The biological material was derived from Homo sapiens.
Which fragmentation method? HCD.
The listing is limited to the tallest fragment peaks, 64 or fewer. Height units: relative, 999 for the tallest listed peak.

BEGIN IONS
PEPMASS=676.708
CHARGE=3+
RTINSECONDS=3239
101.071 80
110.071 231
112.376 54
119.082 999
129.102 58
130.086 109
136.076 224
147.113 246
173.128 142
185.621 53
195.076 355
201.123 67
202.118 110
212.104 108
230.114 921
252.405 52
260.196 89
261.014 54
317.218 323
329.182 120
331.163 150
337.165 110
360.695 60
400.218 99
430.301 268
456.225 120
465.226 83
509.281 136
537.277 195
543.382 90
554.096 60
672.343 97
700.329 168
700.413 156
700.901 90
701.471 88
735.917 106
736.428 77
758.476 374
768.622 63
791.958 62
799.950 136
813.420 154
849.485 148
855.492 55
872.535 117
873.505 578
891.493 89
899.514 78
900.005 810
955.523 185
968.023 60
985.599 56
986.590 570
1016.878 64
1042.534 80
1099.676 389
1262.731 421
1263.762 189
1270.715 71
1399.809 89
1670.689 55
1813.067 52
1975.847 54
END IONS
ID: TQTVQAHYILN(deam)GGTLLGLK (0.99)
Cleavages seen: 15 of 18
Organism: Homo sapiens
Measured neutral mass: 2027.102 Da
Fragment ions:
147.11: y1+
260.20: y2+
317.22: y3+
430.30: y4+
543.38: y5+
758.48: y8+
873.51: y9+
986.59: y10+
1099.68: y11+
1262.73: y12+
1399.81: y13+
700.41: y13++
735.92: y14++
799.95: y15++
849.49: y16++
900.01: y17++
230.11: b2+
331.16: b3+
465.23: b8++
1042.53: b9+
129.10: y1-H2O+
130.09: y1-NH3+
855.49: y9-H2O+
891.49: y17-NH3++
955.52: y18-NH3++
212.10: b2-H2O+
456.23: b8-H2O++
202.12: a2+
173.13: int. TV-CO
201.12: int. TV
329.18: int. QTV
337.17: int. QAH
400.22: int. TVQA
101.07: Q immonium
110.07: H immonium
136.08: Y immonium